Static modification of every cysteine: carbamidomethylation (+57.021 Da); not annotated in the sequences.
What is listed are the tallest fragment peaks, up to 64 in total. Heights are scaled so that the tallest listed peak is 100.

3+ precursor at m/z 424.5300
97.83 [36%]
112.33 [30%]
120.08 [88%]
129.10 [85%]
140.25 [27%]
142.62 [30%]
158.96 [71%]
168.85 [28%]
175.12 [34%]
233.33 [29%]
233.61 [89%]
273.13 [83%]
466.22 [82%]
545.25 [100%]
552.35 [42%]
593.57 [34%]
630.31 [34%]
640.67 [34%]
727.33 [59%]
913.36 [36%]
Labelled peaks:
ion	m/z
y5	545.25
y5²⁺	273.13
b4	466.22
b4²⁺	233.61
b6 +FN	727.33
y1-H2O	129.10
immonium F	120.08
Candidates:
  RHGDFNPDEGK, probability 60%

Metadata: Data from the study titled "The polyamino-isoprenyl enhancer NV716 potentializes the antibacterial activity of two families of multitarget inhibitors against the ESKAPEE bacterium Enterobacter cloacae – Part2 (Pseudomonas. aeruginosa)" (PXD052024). The sample derives from Pseudomonas aeruginosa BWHPSA046. Peptides were produced with trypsin as the protease. The experiment used Q Exactive Plus as its mass spectrometer. Note that fragments of known charge are reported as if singly charged.